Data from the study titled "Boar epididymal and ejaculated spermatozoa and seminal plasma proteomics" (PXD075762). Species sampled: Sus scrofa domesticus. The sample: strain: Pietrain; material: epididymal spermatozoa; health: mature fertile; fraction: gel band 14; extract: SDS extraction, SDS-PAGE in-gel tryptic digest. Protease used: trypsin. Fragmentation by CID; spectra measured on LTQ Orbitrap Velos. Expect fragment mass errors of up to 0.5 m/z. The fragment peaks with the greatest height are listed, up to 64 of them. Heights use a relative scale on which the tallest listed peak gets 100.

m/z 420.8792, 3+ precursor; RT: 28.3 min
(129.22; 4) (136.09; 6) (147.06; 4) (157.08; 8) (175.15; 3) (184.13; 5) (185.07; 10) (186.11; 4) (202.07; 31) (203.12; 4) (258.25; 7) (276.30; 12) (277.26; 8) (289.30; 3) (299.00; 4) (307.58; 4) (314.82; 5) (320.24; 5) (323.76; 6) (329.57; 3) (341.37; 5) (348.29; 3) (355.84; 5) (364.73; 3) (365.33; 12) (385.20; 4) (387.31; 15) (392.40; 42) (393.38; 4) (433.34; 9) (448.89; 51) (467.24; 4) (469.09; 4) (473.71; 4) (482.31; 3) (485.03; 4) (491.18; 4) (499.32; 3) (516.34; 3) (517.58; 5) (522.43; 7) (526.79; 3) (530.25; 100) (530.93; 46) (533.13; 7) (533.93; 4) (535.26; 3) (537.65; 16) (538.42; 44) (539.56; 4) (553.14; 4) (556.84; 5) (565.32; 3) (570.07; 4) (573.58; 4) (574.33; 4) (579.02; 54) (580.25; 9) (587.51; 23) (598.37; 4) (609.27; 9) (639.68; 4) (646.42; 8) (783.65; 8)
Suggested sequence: SNYLHLQEEK, probability 0.99
Modified residues: none | Theoretical neutral mass: 1259.6146 Da | Precursor error: +0.9 ppm | Backbone bonds with an ion: 7 of 9 | Precursor neutral mass: 1259.616 Da
Assignments:
Imm-Y	136.09
y1	147.06
b2-NH3	185.07
b2	202.07
y2	276.30
b3	365.33
y3-H2O	387.31
y6++	392.40
y7++	448.89
y8++	530.25
y9++	587.51
y5	646.42